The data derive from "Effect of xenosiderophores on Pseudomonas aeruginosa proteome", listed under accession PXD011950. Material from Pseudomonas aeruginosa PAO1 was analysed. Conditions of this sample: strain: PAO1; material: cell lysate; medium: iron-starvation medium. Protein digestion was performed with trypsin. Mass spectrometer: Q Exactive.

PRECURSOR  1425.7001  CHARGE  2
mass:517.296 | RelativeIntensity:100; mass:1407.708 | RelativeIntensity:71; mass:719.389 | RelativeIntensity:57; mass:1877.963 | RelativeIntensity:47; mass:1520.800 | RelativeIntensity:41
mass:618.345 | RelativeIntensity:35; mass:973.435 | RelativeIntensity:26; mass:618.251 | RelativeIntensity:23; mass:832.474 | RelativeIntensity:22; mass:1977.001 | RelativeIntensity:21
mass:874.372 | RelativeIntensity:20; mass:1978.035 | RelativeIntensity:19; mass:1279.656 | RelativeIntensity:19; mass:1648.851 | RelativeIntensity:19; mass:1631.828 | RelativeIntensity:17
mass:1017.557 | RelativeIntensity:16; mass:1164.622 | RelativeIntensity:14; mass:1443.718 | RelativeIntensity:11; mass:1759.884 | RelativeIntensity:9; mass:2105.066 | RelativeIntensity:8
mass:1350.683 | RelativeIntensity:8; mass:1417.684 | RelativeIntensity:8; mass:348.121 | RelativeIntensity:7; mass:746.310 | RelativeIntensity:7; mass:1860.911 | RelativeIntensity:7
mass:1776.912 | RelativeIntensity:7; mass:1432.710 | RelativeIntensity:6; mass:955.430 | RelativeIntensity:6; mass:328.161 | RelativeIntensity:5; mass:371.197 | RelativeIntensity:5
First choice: SMEAQAQQVTQQLGADFNAITTPTATK, 0.99
PTMs: none
Chemical formula: C120H196N34O44S
Calculated mass: 2849.3865 Da
Intensity explained: 93%
Bond coverage: 17 of 26
Protein's organism: Pseudomonas aeruginosa
Residues whose order the peaks leave open: S1-E3, A4-A6, N18-A19, P23-K27
Peaks accounted for:
internal QAQ: 328.161
b3: 348.121
y5: 517.296
b6: 618.251
y6: 618.345
y7: 719.389
b7: 746.310
y8: 832.474
b8: 874.372
b9-H2O: 955.430
b9: 973.435
y10: 1017.557
y11: 1164.622
y12: 1279.656
y13: 1350.683
y14: 1407.708
y15: 1520.800
y16-NH3: 1631.828
y16: 1648.851
y17-NH3: 1759.884
y17: 1776.912
y18-NH3: 1860.911
y18: 1877.963
y19: 1977.001
y20: 2105.066